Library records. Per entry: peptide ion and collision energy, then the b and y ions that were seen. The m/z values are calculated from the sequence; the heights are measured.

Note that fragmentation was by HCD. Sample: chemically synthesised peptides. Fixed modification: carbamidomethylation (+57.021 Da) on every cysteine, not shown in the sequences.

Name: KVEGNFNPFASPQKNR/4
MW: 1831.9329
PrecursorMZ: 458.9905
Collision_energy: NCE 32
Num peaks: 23
175.119 122 y1
228.171 58 b2
289.162 81 y2
321.688 220 y5^2+
348.858 336 y9^3+
357.213 87 b3
365.204 127 y6^2+
395.198 18 b7^2+
400.722 153 y7^2+
414.235 47 b4
417.257 137 y3
474.257 350 y8^2+
522.783 999 y9^2+
528.278 205 b5
545.315 63 y4
579.804 33 y10^2+
642.368 418 y5
653.339 26 y11^2+
675.346 235 b6
729.400 258 y6
789.389 73 b7
800.437 367 y7
947.506 177 y8

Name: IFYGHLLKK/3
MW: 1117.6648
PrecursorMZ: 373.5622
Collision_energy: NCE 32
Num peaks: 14
147.113 999 y1
261.160 95 b2
275.208 470 y2
319.721 421 y5^2+
348.232 454 y6^2+
388.292 465 y3
429.763 480 y7^2+
501.376 502 y4
503.298 175 y8^2+
618.303 279 b5
638.435 213 y5
695.456 981 y6
731.388 134 b6
858.520 333 y7

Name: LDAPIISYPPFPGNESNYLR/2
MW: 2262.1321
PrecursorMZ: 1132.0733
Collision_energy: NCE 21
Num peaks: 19
175.119 17 y1
397.208 28 b4
510.292 90 b5
623.376 122 b6
652.341 23 y5
695.841 159 y12^2+
710.408 54 b7
777.373 21 y13^2+
873.472 313 b8
970.524 29 b9
982.499 131 y17^2+
1018.018 48 y18^2+
1049.501 180 y9
1214.646 70 b11
1293.622 38 y11
1390.675 999 y12
1553.738 108 y13
1640.770 144 y14
1753.854 37 y15

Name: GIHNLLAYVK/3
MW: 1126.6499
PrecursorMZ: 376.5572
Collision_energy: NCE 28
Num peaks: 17
147.113 243 y1
171.113 11 b2
205.126 20 y3^2+
240.644 23 y4^2+
246.181 335 y2
268.153 30 b5^2+
297.186 15 y5^2+
308.172 94 b3
409.245 255 y3
422.215 301 b4
479.279 32 y8^2+
480.282 999 y4
491.279 35 b9^2+
535.299 482 b5
593.366 111 y5
648.383 50 b6
719.420 14 b7

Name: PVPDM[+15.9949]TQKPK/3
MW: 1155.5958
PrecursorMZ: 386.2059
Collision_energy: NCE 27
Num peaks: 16
147.113 23 y1
197.128 194 b2
244.166 171 y2
301.187 3 y5^2+
372.261 49 y3
374.705 31 y6^2+
409.208 32 b4
432.218 50 y7^2+
480.745 999 y8^2+
500.319 39 y4
530.279 65 y9^2+
556.244 4 b5
601.367 57 y5
748.402 51 y6
863.429 101 y7
960.482 3 y8

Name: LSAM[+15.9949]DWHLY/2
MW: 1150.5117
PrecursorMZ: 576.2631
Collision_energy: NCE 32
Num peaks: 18
182.081 294 y1
201.123 570 b2
272.160 71 b3
295.165 248 y2
419.196 39 b4
429.184 222 b7^2+
432.224 728 y3
440.687 273 y6^2+
476.205 242 y7^2+
519.721 81 y8^2+
534.223 46 b5
618.303 432 y4
720.302 49 b6
733.330 629 y5
857.361 463 b7
880.366 578 y6
951.403 729 y7
1038.435 999 y8

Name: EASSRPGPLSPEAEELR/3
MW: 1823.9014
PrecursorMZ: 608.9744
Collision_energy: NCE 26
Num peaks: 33
175.119 18 y1
201.087 39 b2
288.119 4 b3
288.203 59 y2
309.166 5 y5^2+
373.688 7 y6^2+
417.246 34 y3
422.214 999 y7^2+
448.235 17 b9^2+
465.730 164 y8^2+
491.751 34 b10^2+
522.272 11 y9^2+
531.252 20 b5
540.278 6 b11^2+
546.288 66 y4
570.798 13 y10^2+
599.309 4 y11^2+
604.799 3 b12^2+
617.325 207 y5
640.318 4 b13^2+
647.836 41 y12^2+
685.326 18 b7
725.886 13 y13^2+
746.368 139 y6
769.402 55 y14^2+
812.918 349 y15^2+
843.421 536 y7
848.437 51 y16^2+
895.463 42 b9
930.453 152 y8
982.495 130 b10
1043.537 19 y9
1140.589 3 y10

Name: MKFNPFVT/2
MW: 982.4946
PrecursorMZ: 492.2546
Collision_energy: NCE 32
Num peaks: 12
120.066 999 y1
219.134 343 y2
260.143 188 b2
309.657 230 b5^2+
383.191 39 b6^2+
407.211 122 b3
463.255 116 y4
521.254 568 b4
618.307 356 b5
765.375 664 b6
852.461 62 y7
864.444 159 b7